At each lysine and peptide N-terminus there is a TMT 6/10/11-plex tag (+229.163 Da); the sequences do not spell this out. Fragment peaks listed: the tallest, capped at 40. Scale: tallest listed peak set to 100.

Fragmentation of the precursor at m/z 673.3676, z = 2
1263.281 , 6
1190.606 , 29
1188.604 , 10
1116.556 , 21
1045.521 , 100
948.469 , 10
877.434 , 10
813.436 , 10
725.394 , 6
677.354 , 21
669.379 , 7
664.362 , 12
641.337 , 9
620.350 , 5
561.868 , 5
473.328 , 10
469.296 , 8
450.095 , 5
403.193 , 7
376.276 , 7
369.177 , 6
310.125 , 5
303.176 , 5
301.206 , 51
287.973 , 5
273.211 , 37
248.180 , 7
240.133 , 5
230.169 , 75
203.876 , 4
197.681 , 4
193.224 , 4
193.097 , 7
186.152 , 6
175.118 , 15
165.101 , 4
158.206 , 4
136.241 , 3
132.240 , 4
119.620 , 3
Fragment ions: y1 at 175.118, y7 at 677.354, y9 at 877.434, y10 at 948.469, y11 at 1045.521, b1 at 301.206, b3 at 469.296, b5 at 669.379, b7 at 813.436, y4-17 at 403.193, a1 at 273.211, precursor-18^2 at 664.362, internal PAA at 240.133, internal PAAE at 369.177, tag ion at 230.169
Best match: APAAEGSLSGTR, high, 99%
Mods: only the fixed ones | Precursor error: +0.5 ppm | Intensity explained: 68% | Backbone bonds with an ion: 6 of 11 | Order not shown by the fragments: A4-E5, G6-S7, L8-T11

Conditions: Material from Canis lupus familiaris was analysed. Proteins were cut into peptides with trypsin. The mass spectrometer used for acquisition was Orbitrap Fusion Lumos.